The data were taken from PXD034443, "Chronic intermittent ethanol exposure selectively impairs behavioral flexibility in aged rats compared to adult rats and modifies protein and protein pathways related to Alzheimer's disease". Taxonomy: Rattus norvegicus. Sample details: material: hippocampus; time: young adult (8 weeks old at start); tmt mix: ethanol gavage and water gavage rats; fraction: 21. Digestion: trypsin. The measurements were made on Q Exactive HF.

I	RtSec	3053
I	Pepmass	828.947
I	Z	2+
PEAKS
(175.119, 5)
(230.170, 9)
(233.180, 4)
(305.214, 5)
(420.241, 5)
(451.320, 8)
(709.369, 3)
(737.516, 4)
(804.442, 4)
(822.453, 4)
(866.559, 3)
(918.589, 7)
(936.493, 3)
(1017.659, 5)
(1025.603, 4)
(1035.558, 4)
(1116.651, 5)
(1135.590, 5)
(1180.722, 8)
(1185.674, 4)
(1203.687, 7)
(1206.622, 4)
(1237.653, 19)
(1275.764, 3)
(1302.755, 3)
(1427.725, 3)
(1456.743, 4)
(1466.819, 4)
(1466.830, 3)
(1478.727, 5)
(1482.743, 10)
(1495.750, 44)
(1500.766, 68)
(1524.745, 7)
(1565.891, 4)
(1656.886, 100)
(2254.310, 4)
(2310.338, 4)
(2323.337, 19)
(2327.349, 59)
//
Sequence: [TMTpro]-DTTSLNQAALYR
Estimated confidence: 90%
Alternatives: none close
Mods: a TMTpro tag on the N-terminus
Explained intensity: 34%
Backbone bonds with an ion: 8 of 11
Observed mass: 1655.879 Da
Identified fragments: 175.119: y1, 1035.558: y9, 1237.653: y11, 420.241: b1, 709.369: b4, 822.453: b5, 936.493: b6, 1135.590: b8, 1206.622: b9, 804.442: b5-H2O, 1656.886: precursor, 305.214: tag ion